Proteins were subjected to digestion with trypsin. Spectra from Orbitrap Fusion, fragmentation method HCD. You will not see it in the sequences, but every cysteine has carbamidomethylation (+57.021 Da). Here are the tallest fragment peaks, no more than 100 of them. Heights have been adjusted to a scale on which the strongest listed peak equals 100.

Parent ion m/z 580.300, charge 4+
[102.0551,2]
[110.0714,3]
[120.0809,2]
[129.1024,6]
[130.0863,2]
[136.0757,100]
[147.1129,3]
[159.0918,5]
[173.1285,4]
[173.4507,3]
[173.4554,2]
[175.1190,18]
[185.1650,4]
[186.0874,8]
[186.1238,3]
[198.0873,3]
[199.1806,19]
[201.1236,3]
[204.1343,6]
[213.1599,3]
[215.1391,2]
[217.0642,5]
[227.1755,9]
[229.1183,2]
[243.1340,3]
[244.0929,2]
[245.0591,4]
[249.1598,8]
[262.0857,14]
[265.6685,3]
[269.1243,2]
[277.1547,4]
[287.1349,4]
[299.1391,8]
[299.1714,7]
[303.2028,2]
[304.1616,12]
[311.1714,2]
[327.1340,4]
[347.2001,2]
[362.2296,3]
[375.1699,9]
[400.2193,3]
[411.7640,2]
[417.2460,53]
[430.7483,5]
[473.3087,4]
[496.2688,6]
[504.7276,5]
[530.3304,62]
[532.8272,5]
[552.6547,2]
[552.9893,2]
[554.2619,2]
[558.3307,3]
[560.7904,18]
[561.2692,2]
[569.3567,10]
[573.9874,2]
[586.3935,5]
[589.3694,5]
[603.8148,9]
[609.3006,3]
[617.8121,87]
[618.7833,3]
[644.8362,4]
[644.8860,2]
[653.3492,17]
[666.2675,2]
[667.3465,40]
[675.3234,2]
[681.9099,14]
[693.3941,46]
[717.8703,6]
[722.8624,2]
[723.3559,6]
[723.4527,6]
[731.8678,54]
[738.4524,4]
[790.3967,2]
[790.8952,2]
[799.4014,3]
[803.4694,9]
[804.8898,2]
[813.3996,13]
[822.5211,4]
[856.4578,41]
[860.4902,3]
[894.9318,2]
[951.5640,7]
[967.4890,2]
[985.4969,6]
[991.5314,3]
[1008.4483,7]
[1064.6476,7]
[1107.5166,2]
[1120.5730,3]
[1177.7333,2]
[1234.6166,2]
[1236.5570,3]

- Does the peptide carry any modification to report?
  No, none.

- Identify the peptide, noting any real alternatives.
  #1 IIWRPHGMENVEYYIIER - very high, 99%

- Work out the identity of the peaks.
  102.0551 immonium E, 110.0714 immonium H, 136.0757 immonium Y, 159.0918 immonium W, 175.1190 y1, 199.1806 a2, 201.1236 int VE-CO, 215.1391 int IE-CO, 227.1755 b2, 229.1183 int VE, 243.1340 int IE, 244.0929 int EN, 249.1598 int YI-CO, 265.6685 y4++, 277.1547 int YI, 287.1349 y2-NH3, 299.1391 int YY-CO, 304.1616 y2, 327.1340 int YY, 347.2001 y5++, 400.2193 y3-NH3, 417.2460 y3, 430.7483 b7++, 496.2688 b8++, 530.3304 y4, 560.7904 b9++, 569.3567 b4, 609.3006 b10-NH3++, 617.8121 b10++, 666.2675 int PHGMEN, 667.3465 b11++, 693.3941 y5, 722.8624 b12-H2O++, 723.3559 b12-NH3++, 731.8678 b12++, 803.4694 b6, 804.8898 b13-NH3++, 813.3996 b13++, 856.4578 y6, 860.4902 b7, 894.9318 b14++, 967.4890 y7-H2O, 985.4969 y7, 991.5314 b8, 1120.5730 b9, 1234.6166 b10
Probable co-eluting peptide: M(+15.99)NIGQILEVHLGLVGK/3 at m/z 579.66, with 147.1129 y1, 204.1343 y2, 262.0857 b2, 303.2028 y3, 375.1699 b3, 473.3087 y5, 586.3935 y6, 723.4527 y7, 822.5211 y8, 951.5640 y9, 1064.6476 y10, 1177.7333 y11